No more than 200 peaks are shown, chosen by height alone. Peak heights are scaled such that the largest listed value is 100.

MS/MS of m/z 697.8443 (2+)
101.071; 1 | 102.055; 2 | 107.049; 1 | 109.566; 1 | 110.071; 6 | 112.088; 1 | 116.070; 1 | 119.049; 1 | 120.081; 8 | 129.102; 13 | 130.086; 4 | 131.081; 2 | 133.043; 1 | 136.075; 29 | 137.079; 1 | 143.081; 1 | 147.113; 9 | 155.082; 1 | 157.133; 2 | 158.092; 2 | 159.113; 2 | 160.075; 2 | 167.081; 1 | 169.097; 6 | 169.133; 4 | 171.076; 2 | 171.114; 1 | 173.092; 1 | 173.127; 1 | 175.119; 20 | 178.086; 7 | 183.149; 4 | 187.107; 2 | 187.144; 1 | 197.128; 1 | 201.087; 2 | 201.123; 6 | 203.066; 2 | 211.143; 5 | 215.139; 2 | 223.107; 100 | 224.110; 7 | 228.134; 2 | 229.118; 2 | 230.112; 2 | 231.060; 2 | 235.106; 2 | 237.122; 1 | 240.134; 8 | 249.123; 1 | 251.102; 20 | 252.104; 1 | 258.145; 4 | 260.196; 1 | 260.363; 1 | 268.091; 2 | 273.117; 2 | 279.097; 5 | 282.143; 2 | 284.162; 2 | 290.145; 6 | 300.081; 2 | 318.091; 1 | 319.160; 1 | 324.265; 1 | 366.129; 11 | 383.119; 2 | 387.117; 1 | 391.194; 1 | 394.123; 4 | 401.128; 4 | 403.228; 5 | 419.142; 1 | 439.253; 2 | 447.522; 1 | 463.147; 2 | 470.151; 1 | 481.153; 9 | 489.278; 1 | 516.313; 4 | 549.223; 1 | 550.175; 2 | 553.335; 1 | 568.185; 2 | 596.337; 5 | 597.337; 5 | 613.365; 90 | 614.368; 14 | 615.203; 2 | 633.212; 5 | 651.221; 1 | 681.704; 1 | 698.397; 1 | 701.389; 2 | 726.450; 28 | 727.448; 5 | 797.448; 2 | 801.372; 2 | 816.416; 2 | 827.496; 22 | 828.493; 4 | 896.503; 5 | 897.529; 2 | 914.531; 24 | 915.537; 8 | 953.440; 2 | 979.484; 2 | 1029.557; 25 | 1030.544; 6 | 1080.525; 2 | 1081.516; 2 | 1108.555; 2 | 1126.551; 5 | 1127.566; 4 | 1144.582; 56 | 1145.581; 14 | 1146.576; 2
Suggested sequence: SYDDSTLPLIDR
P(correct): 99%
Mods: none
Chemical formula: C60H95N15O23
Calculated monoisotopic mass: 1393.6725 Da
Precursor error: +1.1 ppm
Protein match: Catenin delta-1 (CTNND1, O60716)
Neutral mass: 1393.674 Da
Matched peaks:
y1	175.119
y2	290.145
y3	403.228
y4	516.313
y5	613.365
y6	726.450
y7	827.496
y8	914.531
y9	1029.557
y10	1144.582
b2	251.102
b3	366.129
b4	481.153
b5	568.185
y1-NH3	158.092
y2-NH3	273.117
y5-NH3	596.337
b4-H2O	463.147
b5-H2O	550.175
b6-H2O	651.221
a2	223.107
internal LP-CO	183.149
internal TL-CO	187.144
internal TL-H2O	197.128
internal ID-CO	201.123
internal DS	203.066
internal LP	211.143
internal TL	215.139
internal ID	229.118
internal DD	231.060
internal YD	279.097
internal DDS-H2O	300.081
internal DDS	318.091
internal YDD	394.123
internal DDST	419.142
internal PLID	439.253
immonium R-NH3	112.088
immonium Y	136.075
immonium Y 13C	137.079
a2 13C	224.110
b2 13C	252.104
y5 13C	614.368
y6 13C	727.448
y7 13C	828.493
y8 13C	915.537
y10 13C	1145.581
y10 13C2	1146.576

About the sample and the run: The sample was prepared from Homo sapiens. Recorded for this sample: fraction: 01. The fragmentation method was HCD.